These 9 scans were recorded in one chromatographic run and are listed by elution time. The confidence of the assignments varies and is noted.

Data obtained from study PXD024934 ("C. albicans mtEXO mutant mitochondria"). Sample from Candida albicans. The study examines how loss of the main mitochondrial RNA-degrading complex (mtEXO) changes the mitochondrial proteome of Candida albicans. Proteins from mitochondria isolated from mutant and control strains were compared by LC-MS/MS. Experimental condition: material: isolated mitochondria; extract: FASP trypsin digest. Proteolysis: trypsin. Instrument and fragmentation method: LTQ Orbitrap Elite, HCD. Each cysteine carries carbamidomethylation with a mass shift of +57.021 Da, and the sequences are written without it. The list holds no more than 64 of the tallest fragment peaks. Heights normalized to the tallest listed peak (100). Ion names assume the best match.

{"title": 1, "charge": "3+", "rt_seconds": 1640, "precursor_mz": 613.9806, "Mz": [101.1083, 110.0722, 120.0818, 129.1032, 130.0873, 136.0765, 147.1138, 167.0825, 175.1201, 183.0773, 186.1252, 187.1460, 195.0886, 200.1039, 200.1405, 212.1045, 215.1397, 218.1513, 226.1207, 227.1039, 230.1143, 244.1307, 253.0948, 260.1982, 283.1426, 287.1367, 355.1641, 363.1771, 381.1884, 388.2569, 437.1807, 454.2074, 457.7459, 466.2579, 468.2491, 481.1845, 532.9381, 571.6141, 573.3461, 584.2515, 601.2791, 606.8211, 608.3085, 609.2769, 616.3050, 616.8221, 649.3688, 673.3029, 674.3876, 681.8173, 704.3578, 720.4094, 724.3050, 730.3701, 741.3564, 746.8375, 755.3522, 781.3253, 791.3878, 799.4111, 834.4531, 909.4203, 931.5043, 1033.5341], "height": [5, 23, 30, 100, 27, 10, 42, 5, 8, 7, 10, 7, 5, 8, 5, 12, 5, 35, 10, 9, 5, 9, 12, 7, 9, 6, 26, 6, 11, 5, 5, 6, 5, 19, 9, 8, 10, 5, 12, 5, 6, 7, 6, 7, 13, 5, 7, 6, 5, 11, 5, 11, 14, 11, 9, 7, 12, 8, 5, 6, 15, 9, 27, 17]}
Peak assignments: y1 147.11, y2 218.15, y6 649.37, y7 720.41, y8 834.45, y9 931.50, y9^2 466.26, y15^2 730.37, y16^3 532.94, b2 244.13, b3 381.19, b6 609.28, b7 724.31, b8 781.33, b9 909.42, b14^2 681.82, b15^2 755.35, y1-18 129.10, y1-17 130.09, y2-18 200.14, y9-17^2 457.75, b2-18 226.12, b2-17 227.10, b3-18 363.18, b14-17^2 673.30, b15-17^2 746.84, a1 101.11, prec-17^3 608.31, int(GK) 186.13, int(HG) 195.09, int(PN) 212.10, int(DH) 253.09, int(PNA) 283.14, int(PNAGN) 454.21, int(PNAGNF) 601.28, imm(H) 110.07, imm(F) 120.08
Possible identities:
  KDHGGNN[+0.9840]GKPNAGNFIAK: high

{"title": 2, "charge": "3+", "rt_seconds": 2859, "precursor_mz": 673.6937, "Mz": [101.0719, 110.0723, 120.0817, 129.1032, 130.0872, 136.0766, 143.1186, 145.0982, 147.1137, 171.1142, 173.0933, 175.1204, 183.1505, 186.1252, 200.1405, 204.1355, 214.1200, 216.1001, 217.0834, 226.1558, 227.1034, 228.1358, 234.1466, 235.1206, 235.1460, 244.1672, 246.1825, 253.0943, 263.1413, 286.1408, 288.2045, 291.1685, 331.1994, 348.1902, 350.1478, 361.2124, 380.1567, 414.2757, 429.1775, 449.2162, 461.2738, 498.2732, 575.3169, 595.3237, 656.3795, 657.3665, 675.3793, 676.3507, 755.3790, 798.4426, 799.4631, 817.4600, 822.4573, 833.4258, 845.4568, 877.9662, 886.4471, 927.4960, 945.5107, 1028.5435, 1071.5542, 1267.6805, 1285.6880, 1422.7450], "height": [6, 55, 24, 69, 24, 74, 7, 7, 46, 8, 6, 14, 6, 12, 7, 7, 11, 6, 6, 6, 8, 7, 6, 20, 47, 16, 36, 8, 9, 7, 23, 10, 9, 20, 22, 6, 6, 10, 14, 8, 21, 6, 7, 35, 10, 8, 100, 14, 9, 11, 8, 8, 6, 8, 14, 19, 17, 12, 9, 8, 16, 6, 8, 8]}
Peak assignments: y1 147.11, y2 246.18, y3 361.21, y4 498.27, y5 595.32, y7 833.43, y15^2 877.97, y16^2 927.50, b2 263.14, b7 845.46, b9 1071.55, b11 1285.69, b12 1422.75, b15^2 886.45, y1-18 129.10, y1-17 130.09, b11-18 1267.68, a2 235.15, a7 817.46, int(TD) 217.08, int(PE) 227.10, int(HP) 235.12, int(HD) 253.09, int(PHD) 350.15, int(PHDV) 449.22, imm(H) 110.07, imm(Y) 136.08
Possible identities:
  YVTDRPIPEITHPHDVK as its M+2 isotope: high

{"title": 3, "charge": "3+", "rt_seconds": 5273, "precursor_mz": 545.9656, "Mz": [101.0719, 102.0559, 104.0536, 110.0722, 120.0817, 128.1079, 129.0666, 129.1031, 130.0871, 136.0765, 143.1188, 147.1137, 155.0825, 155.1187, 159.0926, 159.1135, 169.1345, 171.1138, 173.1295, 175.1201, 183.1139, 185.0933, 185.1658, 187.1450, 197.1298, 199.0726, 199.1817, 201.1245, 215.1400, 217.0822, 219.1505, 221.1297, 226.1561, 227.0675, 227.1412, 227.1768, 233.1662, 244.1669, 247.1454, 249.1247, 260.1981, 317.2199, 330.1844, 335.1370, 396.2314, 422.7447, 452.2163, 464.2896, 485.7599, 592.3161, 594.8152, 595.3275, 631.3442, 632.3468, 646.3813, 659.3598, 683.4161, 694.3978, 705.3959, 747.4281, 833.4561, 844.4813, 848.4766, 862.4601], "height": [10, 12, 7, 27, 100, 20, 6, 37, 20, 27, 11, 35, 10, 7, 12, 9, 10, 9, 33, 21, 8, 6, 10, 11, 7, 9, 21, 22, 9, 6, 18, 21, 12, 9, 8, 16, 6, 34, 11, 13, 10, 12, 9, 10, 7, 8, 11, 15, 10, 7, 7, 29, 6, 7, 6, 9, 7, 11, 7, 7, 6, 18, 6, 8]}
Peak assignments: y1 147.11, y2 244.17, y5 592.32, y6 705.40, y7 833.46, y8^2 485.76, y10^2 594.82, b2 201.12, y1-18 129.10, y1-17 130.09, y2-18 226.16, y2-17 227.14, b2-18 183.11, b3-18 330.18, a2 173.13, imm(Q) 101.07, imm(H) 110.07, imm(F) 120.08, imm(Y) 136.08
Possible identities:
  VTFVFAHQIGQYPK as its M+1 isotope: high

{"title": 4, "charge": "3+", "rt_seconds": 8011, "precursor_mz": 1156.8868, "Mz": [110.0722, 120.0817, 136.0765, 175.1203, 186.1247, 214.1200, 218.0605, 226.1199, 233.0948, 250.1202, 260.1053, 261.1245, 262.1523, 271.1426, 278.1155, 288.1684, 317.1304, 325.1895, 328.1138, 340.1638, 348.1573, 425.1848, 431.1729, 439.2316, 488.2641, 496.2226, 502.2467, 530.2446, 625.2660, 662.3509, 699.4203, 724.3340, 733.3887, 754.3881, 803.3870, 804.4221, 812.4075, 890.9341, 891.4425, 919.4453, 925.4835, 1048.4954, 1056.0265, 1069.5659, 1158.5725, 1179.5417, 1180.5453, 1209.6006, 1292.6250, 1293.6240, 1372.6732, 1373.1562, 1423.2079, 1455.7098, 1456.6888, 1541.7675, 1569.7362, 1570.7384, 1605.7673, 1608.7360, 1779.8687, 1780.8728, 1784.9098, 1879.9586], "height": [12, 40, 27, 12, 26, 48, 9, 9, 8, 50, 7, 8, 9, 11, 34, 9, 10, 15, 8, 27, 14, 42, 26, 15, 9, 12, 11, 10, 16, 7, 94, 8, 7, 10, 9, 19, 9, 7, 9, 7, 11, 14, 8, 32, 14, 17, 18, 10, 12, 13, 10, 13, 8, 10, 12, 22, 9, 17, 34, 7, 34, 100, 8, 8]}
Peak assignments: y1 175.12, y2 262.15, y6 699.42, y10 1069.57, y14 1605.77, y14^2 803.39, y19^2 1056.03, y25^2 1372.67, b2 278.12, b3 425.18, b4 496.22, b5 625.27, b6 724.33, y14-64 1541.77, b2-18 260.11, a2 250.12, int(QAA) 271.14, int(FAE) 348.16, imm(H) 110.07, imm(F) 120.08, imm(Y) 136.08
Possible identities:
  NYFAEVEQAAFSPAHTVPYM[+15.9949]EPSADPVLQSR as its M+1 isotope: fairly high

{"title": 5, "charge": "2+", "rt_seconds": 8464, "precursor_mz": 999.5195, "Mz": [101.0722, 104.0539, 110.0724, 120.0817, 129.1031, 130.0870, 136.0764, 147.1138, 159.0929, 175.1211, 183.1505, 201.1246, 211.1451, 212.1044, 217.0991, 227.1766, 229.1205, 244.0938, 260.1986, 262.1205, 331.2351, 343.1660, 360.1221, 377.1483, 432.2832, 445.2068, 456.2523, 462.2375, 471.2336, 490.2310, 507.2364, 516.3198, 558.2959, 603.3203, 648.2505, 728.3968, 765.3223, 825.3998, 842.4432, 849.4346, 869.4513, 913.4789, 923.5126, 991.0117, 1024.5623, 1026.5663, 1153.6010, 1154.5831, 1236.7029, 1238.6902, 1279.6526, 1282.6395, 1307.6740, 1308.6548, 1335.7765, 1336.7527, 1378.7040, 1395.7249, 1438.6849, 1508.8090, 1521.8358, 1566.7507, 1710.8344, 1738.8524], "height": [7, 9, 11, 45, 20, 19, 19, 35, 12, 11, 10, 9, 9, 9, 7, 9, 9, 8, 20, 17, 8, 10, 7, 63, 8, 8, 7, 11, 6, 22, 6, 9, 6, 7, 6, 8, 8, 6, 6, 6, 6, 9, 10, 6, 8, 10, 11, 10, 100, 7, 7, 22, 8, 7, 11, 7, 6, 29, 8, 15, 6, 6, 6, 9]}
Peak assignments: none
Possible identities: not identified

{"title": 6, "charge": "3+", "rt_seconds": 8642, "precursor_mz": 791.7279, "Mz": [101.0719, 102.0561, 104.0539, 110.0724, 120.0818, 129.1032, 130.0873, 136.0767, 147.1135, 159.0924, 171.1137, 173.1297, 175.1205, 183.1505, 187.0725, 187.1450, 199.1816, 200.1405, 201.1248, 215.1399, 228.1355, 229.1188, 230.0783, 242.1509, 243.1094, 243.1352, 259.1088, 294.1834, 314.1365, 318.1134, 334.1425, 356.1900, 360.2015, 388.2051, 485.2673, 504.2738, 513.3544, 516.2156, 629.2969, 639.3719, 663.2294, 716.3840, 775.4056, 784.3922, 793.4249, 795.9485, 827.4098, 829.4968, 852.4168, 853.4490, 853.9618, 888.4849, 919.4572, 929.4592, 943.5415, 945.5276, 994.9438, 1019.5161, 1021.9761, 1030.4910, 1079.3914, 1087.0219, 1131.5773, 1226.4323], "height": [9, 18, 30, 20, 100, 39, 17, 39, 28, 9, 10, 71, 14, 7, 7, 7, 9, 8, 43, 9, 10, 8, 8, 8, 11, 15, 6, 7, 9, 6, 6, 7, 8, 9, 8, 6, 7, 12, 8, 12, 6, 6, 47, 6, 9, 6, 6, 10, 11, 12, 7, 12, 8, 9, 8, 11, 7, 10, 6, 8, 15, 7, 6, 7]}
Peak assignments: y1 147.11, y4 504.27, y14^2 827.41, y16^2 929.46, y18^2 1030.49, y19^2 1087.02, b2 201.12, y1-18 129.10, y1-17 130.09, y18-17^2 1021.98, a2 173.13, imm(E) 102.06, imm(M) 104.05, imm(H) 110.07, imm(F) 120.08
Possible identities:
  SILSN[+0.9840]GFSCVMHLHTAIEEVK: medium

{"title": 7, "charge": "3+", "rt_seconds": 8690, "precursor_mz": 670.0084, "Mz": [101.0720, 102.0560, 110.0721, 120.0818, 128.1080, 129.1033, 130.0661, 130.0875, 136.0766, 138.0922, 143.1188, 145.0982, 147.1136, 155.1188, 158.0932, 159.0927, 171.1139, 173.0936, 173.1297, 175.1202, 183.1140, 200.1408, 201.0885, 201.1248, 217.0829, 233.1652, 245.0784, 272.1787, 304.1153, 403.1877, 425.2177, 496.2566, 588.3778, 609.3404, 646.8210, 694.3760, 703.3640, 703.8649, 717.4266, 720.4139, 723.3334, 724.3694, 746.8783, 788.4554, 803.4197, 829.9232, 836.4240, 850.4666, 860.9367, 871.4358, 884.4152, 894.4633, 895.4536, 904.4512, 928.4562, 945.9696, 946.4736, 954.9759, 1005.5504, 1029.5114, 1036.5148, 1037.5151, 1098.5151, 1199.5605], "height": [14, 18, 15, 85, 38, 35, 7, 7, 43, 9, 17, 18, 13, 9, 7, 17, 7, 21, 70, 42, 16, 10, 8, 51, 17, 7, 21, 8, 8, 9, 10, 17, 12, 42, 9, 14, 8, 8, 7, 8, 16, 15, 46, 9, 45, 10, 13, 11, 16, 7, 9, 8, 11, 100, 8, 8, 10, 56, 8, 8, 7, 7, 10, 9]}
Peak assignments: none
Possible identities: unassigned

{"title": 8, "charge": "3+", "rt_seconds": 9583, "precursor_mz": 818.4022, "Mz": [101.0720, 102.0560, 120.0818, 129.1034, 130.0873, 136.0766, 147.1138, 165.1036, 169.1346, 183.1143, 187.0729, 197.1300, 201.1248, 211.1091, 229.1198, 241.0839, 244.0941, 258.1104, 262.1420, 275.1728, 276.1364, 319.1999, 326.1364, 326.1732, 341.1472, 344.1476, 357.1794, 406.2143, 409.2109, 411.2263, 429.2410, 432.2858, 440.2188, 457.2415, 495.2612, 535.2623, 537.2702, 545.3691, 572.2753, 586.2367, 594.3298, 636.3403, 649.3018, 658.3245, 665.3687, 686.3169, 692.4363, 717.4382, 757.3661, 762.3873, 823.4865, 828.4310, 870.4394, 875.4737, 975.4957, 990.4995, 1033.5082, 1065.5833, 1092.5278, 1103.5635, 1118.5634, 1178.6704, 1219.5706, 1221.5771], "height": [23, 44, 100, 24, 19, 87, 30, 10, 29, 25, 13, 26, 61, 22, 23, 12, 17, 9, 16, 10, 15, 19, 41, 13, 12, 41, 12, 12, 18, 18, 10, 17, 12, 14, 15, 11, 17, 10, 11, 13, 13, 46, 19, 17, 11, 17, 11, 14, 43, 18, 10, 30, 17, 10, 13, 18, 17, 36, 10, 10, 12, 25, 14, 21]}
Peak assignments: y1 147.11, y2 275.17, y3 406.21, y4 535.26, y5 649.30, y6 762.39, y7 875.47, y8 990.50, y9 1118.56, b2 197.13, b3 326.17, b4 440.22, b5 537.27, b6 636.34, b10 1092.53, b11 1221.58, y1-18 129.10, y1-17 130.09, a2 169.13, int(PEN) 341.15, int(IQD) 357.18, int(PTEEE) 586.24, imm(Q) 101.07, imm(E) 102.06
Possible identities:
  VPENPVPTEEEIQDILNEMQK as its M+1 isotope: fairly high
  VPENPVPTEEEIQ[+0.9840]DILNEMQK: very low

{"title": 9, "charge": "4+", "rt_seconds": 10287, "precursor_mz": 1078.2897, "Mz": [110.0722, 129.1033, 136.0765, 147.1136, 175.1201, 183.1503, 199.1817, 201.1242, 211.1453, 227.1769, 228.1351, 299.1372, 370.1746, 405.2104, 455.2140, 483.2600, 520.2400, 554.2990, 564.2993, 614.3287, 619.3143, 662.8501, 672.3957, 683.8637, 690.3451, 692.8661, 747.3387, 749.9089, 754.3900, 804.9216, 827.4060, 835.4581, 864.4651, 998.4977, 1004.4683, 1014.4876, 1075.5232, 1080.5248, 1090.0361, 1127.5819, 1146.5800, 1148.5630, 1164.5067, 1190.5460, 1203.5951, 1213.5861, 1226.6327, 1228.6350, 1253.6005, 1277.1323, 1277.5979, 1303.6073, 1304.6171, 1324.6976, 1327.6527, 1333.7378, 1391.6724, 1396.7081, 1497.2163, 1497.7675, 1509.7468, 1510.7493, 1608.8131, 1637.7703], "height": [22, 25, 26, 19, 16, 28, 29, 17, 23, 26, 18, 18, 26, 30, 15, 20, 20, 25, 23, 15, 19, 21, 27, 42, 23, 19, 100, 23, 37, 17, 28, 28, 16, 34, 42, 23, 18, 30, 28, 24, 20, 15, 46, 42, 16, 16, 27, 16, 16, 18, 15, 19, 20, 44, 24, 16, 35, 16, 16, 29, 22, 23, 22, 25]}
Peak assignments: y1 147.11, y4 405.21, y5 520.24, y7 690.35, y8 827.41, y12^2 614.33, y13 1324.70, y13^2 662.85, y15 1509.75, y16 1608.81, y16^2 804.92, y21^2 1090.04, y22^2 1146.58, b2 227.18, b5 619.31, b8 1004.47, b9 1075.52, b10 1190.55, b11 1303.61, y1-18 129.10, a2 199.18, int(NAPS) 370.17, imm(H) 110.07, imm(Y) 136.08, b11 M+1 1304.62, y15 M+1 1510.75
Possible identities:
  ILDNYEQQADILLNNMELNNNEVVNAPSSLIHAVDGSNK as its M+1 isotope: medium